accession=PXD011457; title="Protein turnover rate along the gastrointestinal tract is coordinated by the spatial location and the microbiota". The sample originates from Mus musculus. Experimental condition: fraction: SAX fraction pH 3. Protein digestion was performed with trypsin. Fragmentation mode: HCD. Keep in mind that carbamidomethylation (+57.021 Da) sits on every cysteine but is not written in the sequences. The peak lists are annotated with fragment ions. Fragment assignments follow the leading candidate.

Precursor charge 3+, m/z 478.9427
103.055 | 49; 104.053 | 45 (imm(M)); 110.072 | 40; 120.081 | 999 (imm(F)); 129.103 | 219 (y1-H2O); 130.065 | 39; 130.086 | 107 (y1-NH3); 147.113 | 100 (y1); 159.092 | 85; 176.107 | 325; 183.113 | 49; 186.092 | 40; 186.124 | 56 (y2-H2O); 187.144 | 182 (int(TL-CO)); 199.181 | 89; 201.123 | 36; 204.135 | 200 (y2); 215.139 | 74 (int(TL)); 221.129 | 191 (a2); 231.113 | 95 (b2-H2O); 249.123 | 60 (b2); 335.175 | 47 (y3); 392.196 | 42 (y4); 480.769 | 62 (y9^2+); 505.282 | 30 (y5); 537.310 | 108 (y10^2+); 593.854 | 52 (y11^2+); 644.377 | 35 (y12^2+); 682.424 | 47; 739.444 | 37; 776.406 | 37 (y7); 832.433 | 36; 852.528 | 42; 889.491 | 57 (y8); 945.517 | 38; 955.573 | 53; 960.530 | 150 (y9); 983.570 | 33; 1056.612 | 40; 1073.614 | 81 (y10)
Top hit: FTLLALRDLGMGK, probability 0.99
PTMs: none
Formula: C65H111N17O17S
Precursor error: -0.1 ppm
Share of listed intensity explained: 74%
Bond coverage: 11 of 12
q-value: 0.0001
Protein's organism: Mus musculus
Precursor neutral mass: 1433.806 Da
Residues whose order the peaks leave open: R7-D8